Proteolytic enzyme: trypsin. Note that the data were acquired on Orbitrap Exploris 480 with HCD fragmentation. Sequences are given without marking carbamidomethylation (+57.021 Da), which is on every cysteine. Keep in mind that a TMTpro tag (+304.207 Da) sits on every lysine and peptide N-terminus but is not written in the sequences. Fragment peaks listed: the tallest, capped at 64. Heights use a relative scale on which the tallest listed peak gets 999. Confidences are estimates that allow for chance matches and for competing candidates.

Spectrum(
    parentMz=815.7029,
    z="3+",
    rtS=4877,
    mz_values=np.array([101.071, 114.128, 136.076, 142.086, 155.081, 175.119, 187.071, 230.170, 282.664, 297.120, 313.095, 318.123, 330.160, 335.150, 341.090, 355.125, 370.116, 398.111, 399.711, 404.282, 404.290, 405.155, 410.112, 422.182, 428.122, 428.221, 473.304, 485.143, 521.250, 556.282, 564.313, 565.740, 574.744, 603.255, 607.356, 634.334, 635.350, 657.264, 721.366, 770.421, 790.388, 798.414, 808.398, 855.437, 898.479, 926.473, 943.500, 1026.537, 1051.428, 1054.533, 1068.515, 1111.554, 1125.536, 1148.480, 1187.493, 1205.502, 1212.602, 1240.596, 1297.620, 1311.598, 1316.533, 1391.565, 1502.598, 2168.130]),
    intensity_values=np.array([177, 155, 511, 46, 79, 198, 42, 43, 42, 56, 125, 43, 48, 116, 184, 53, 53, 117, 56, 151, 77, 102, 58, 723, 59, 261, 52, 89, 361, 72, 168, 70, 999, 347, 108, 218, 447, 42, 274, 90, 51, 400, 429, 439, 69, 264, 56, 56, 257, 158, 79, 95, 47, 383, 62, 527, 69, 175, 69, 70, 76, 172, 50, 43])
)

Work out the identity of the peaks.
y_1 +R 175.119, y_2 +C 335.150, y_3 +S 422.182, y_4 +V 521.250, y_5 +L 634.334, y_6 +S 721.366, y_7 +S 808.398, y_8 +Y(+79.97) 1051.428, y_9 +P 1148.480, y_9²⁺ 574.744, y_10 +G 1205.502, y_10²⁺ 603.255, y_12 +GE 1391.565, b_1 +V 404.282, b_2 +C 564.313, b_3 +A 635.350, b_4 +Y 798.414, b_5 +G 855.437, b_6 +A 926.473, b_7 +Q 1054.533, b_8 +G 1111.554, b_9 +E 1240.596, b_10 +G 1297.620, y_2-NH3 318.123, y_3-NH3 405.155, y_7-H2O 790.388, y_9-H2O²⁺ 565.740, y_10-H2O 1187.493, y_11-H2O 1316.533, y_13-NH3 1502.598, a_3 607.356, a_4 770.421, a_6 898.479, a_7 1026.537, a_9 1212.602, internal-GP 155.081, internal-GE 187.071, internal-PY(+79.97)-CO 313.095, internal-PY(+79.97) 341.090, internal-GPY(+79.97) 398.111, internal-PY(+79.97)S-H2O 410.112, internal-PY(+79.97)S 428.122, internal-GPY(+79.97)S 485.143, Q immonium 101.071, Y immonium 136.076

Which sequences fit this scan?
VCAYGAQGEGPY(+79.97)SSLVSCR - 99%